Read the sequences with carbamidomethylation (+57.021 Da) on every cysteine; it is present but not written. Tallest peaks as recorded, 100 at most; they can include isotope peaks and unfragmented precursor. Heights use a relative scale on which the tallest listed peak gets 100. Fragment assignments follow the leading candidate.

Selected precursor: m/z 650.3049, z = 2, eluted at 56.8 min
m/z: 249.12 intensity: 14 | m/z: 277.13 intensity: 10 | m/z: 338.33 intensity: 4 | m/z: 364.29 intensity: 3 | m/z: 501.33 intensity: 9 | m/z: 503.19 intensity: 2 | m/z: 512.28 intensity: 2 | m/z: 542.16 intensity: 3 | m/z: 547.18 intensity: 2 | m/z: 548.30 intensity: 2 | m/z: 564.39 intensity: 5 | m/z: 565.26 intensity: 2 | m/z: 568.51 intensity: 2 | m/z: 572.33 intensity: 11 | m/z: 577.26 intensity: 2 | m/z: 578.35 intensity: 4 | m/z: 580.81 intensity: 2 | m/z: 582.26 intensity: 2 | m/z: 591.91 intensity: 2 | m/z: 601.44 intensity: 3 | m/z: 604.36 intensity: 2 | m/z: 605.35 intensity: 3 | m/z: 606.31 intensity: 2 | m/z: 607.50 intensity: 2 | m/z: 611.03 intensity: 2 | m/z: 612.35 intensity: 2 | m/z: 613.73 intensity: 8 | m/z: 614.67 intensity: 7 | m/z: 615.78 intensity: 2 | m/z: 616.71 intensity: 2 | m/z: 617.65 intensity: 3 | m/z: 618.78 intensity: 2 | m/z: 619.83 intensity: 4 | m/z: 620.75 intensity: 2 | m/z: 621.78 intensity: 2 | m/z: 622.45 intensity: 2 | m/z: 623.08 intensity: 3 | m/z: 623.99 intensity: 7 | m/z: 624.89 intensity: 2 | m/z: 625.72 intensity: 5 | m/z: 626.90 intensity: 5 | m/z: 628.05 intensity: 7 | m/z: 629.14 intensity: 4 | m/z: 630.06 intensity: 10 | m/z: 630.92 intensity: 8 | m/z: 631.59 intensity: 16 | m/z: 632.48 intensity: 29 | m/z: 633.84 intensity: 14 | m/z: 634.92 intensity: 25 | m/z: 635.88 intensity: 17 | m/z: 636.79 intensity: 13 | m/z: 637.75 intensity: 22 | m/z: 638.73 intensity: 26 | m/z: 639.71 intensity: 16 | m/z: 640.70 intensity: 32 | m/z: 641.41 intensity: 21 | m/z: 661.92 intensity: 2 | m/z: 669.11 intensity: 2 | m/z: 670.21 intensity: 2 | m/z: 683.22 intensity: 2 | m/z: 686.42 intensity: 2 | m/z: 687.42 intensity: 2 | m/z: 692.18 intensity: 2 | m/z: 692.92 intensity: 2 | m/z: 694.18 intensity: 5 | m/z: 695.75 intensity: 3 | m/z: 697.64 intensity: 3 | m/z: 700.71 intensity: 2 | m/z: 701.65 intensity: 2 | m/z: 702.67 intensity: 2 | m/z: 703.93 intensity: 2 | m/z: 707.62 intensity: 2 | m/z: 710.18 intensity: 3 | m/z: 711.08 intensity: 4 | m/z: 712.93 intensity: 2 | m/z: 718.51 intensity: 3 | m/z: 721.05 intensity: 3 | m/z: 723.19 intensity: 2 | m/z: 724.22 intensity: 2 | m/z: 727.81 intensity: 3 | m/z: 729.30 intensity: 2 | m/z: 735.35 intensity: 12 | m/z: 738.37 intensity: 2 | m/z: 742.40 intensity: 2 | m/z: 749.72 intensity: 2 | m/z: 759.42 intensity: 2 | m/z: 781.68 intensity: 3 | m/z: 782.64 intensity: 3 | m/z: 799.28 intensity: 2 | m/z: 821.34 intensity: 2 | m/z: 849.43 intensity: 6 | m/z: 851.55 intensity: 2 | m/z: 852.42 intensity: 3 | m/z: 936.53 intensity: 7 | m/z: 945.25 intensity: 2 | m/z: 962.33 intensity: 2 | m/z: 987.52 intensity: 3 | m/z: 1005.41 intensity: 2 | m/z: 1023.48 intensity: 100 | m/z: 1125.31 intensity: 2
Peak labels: 249.12 [a2]; 277.13 [b2]; 338.33 [y2]; 364.29 [b3]; 501.33 [y3]; 512.28 [y8^2]; 548.30 [b5-NH3]; 572.33 [y4]; 641.41 [precursor-H2O^2]; 735.35 [y5]; 849.43 [y6]; 936.53 [y7]; 1023.48 [y8]
Best candidate: YISSNYAYYR
Match confidence: very high, 99%
Close rivals: none in contention
Elemental formula: C61H82N14O18
Theoretical neutral mass: 1298.5932 Da
Mass error: +1.6 ppm
Explained intensity: 32%
Bond coverage: 7 of 9
Source protein: Fork head protein homolog 2 (FKH2, P41813)
Precursor neutral mass: 1298.595 Da
Order taken from the database: Y1-I2, Y9-R10

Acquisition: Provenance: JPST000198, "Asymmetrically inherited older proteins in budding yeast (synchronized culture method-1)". Organism of origin: Saccharomyces cerevisiae. The study looks for older proteins that are asymmetrically kept by budding yeast mother cells during division. Cells were synchronized in G1 with alpha-factor mating pheromone, then grown through one cycle while newly made proteins were labelled with a stable isotope amino acid. Mother and daughter cells were then separated and analysed in three datasets, each split into fractions. Experimental condition: material: daughter cells; treatment: alpha-factor synchronization; time: one cell cycle after G1 release; fraction: fraction 21. Proteolysis: trypsin. The experiment used LTQ Orbitrap as its mass spectrometer. The fragment scans are low resolution (about ±0.5 m/z).